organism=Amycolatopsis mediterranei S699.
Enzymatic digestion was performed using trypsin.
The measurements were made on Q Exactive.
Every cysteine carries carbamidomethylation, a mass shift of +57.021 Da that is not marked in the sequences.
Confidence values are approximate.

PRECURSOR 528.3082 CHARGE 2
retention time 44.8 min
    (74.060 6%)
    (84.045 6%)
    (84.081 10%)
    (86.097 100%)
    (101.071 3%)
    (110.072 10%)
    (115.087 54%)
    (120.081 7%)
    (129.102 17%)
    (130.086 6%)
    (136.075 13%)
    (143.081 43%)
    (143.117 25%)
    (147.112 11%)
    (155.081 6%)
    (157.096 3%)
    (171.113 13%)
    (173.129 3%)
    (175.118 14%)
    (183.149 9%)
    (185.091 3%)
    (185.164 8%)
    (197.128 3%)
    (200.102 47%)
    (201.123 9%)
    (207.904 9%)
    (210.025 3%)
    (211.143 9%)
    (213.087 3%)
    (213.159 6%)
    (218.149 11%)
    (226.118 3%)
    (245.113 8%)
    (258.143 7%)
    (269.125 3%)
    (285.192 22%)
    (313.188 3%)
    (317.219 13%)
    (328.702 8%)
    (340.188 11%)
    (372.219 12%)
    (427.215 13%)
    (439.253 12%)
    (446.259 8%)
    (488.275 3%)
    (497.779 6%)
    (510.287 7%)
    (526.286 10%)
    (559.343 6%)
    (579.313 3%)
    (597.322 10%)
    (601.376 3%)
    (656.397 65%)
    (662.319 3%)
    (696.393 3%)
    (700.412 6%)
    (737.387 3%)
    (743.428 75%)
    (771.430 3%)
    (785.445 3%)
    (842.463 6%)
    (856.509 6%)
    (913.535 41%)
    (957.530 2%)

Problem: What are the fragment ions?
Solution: y1 +K (147.112), y2 +A (218.149), y3 +V (317.219), y4 +E (446.259), y5 +L (559.343), y6 +P (656.397), y6^2 (328.702), y7 +S (743.428), y7^2 (372.219), y8 +L (856.509), y9 +G (913.535), b2 +AA (143.081), b3 +G (200.102), b4 +L (313.188), y1-18 (129.102), y1-17 (130.086), y2-17 (201.123), a2 (115.087), a4 (285.192), internal GL-28 (143.117), internal SP-28 (157.096), internal GL (171.113), internal PL-28 (183.149), internal SP (185.091), internal PL (211.143), internal GLS (258.143), internal PLE (340.188), internal SPLE (427.215), internal PLEV (439.253), internal PLEVA (510.287), immonium E-18 (84.045), immonium K-17 (84.081), immonium L/I (86.097)

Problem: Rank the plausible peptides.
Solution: {"AAGLSPLEVAK": 0.99}

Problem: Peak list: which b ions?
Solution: b2, b3 and b4.

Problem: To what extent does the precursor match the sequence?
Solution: Theory gives m/z 528.3084; the error is then -0.4 ppm.